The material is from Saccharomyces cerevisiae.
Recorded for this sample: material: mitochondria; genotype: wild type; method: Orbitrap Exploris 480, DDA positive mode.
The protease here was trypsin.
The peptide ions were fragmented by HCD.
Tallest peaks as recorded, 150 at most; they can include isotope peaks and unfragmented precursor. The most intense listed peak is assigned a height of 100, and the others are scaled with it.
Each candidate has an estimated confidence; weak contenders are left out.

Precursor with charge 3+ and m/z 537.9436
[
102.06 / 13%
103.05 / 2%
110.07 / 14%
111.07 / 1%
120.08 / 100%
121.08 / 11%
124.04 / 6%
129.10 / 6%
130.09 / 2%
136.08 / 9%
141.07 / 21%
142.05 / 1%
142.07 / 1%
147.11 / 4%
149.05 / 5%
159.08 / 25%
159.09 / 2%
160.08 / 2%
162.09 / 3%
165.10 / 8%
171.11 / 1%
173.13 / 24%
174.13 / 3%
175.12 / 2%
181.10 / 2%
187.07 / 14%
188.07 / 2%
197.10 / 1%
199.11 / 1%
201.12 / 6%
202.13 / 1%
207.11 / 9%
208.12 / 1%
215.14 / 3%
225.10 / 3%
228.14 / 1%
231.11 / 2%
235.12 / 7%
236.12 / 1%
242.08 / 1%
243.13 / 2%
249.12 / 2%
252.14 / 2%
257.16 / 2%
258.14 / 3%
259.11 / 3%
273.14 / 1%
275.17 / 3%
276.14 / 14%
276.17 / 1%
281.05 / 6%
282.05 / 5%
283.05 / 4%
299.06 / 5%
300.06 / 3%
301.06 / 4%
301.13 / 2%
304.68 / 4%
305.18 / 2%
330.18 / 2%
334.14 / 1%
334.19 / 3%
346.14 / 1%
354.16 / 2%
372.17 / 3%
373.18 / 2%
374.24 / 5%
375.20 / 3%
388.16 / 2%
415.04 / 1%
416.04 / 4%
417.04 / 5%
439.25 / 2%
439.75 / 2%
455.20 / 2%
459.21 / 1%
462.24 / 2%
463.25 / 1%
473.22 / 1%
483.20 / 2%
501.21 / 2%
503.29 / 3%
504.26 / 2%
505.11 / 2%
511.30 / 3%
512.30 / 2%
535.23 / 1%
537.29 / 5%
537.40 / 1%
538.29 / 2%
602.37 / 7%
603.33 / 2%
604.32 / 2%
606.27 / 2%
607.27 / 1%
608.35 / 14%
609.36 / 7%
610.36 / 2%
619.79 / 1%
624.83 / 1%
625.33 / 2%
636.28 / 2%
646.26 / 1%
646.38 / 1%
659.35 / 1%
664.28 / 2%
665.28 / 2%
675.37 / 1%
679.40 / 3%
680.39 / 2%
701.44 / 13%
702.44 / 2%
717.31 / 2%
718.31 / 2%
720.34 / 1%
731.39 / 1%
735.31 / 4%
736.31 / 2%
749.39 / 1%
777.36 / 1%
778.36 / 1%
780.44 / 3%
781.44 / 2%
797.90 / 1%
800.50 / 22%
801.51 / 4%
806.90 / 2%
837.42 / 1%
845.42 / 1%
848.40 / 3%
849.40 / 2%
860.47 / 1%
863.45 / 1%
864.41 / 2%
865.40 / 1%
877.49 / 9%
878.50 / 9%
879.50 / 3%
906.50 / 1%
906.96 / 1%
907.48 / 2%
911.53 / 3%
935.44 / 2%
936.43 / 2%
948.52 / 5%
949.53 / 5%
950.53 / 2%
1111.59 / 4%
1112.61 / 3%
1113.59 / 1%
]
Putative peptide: EFSHYAPTAPHVQK
ID confidence: fairly confident, 90%
Calculated monoisotopic mass: 1610.7841 Da
Precursor mass error: +15.4 ppm
Explained intensity: 49%
Bond coverage: 11 of 13
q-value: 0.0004
Protein match: Elongation factor G, mitochondrial (MEF1, P25039)
Neutral mass: 1610.809 Da
Specificity: one end was not made by the enzyme
Stretches of unproven order: E1-S3
Fragment ions: 120.08 (imm. F), 608.35 (y5), 110.07 (imm. H), 102.06 (a1), 121.08 (imm. F iso1), 877.49 (y8), 136.08 (imm. Y), 878.50 (y8 iso1), 235.12 (int(PH)), 609.36 (y5 iso1), 129.10 (y1-H2O), 949.53 (y9 iso1), 374.24 (y3), 948.52 (y9), 304.68 (y5++), 735.31 (b6), 1111.59 (y10), 147.11 (y1), 372.17 (int(FSH)), 679.40 (y6), 225.10 (int(SH)), 258.14 (y2-NH3), 511.30 (y4), 259.11 (b2-H2O), 275.17 (y2), 780.44 (y7), 879.50 (y8 iso2), 334.19 (int(PHV)), 257.16 (y2-H2O), 717.31 (b6-H2O), 301.13 (int(HY)), 636.28 (a5), 439.25 (y8++), 950.53 (y9 iso2), 354.16 (int(FSH-H2O)), 501.21 (b4), 736.31 (b6 iso1), 603.33 (int(PTAPHV)), 181.10 (int(PT-H2O)), 130.09 (y1-NH3), 664.28 (b5), 781.44 (y7 iso1), 305.18 (y5++ iso1), 439.75 (y8++ iso1), 483.20 (b4-H2O), 610.36 (y5 iso2), 504.26 (int(PTAPH)), 625.33 (y11++ iso1), 249.12 (a2), 718.31 (b6-H2O iso1), 388.16 (int(SHY)), 171.11 (int(PT-CO)), 197.10 (int(SH-CO)), 228.14 (int(VQ)), 624.83 (y11++), 619.79 (b11++), 111.07 (imm. H iso1), 535.23 (int(FSHY)), 346.14 (b3-H2O), 473.22 (a4), 199.11 (int(PT)), 273.14 (int(HY-CO)), 646.26 (b5-H2O), 860.47 (y8-NH3)